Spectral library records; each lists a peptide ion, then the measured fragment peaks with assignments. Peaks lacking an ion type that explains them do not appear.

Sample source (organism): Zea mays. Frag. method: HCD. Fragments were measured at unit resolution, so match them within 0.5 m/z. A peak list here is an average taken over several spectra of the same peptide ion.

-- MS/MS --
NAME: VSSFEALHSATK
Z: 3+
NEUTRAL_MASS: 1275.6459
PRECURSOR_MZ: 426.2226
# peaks
1003.6|22.4 "y9"
857.6|24.9 "y8 M+1"
856.5|91.8 "y8"
728.5|29.2 "y7 M+1"
727.5|100.0 "y7"
657.4|15.7 "y6 M+1"
656.5|54.6 "y6"
544.4|20.0 "y5 M+1"
543.4|84.2 "y5"
525.4|32.1 "y5-H2O"
502.4|29.3 "y9²⁺"
406.3|80.2 "y4"
388.3|20.5 "y4-H2O"
319.3|23.8 "y3"
248.2|34.9 "y2"
187.1|38.5 "b2"
159.2|75.0 "a2"
147.1|78.2 "y1"
P(correct): 0.99

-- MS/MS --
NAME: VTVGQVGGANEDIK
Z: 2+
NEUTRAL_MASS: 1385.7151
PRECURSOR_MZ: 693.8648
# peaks
1187.6|6.0 "y12 M+1"
1186.7|13.3 "y12"
1088.6|17.2 "y11 M+1"
1087.6|47.0 "y11"
1070.6|7.5 "y11-NH3"
1030.7|5.5 "y10"
1013.6|8.9 "y10-NH3"
903.5|16.7 "y9 M+1"
902.5|57.6 "y9"
804.5|27.6 "y8 M+1"
803.5|100.0 "y8"
747.5|7.8 "y7 M+1"
746.5|20.2 "y7"
689.4|7.6 "y6"
618.4|10.0 "y5"
566.4|4.5 "b6-H2O"
544.3|9.6 "y11²⁺"
507.0|8.2 "y10-H2O²⁺"
504.4|4.6 "y4"
485.3|8.3 "b5"
467.3|10.0 "b5-H2O"
457.3|8.5 "a5"
402.4|4.9 "y8²⁺"
375.3|7.4 "y3"
339.3|5.4 "b4-H2O"
282.2|17.1 "b3-H2O"
260.2|12.5 "y2"
242.2|4.4 "y2-H2O"
201.1|25.1 "b2"
183.1|25.0 "b2-H2O"
173.2|23.9 "a2"
147.1|11.8 "y1"
129.2|17.4 "y1-H2O"
P(correct): 0.99

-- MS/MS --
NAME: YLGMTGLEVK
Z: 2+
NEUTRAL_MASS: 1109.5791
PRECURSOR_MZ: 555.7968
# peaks
948.6|4.7 "y9 M+1"
947.6|12.8 "y9"
835.5|23.5 "y8 M+1"
834.5|100.0 "y8"
778.5|4.4 "y7 M+1"
777.5|9.3 "y7"
647.5|4.3 "y6 M+1"
646.5|17.6 "y6"
546.5|4.1 "y5 M+1"
545.4|9.4 "y5"
488.4|4.6 "y4"
375.3|7.8 "y3"
357.3|9.7 "y3-H2O"
334.2|13.1 "b3"
277.1|17.1 "b2"
249.1|87.6 "a2"
246.1|11.2 "y2"
147.1|12.2 "y1"
129.1|11.6 "y1-H2O"
P(correct): 0.99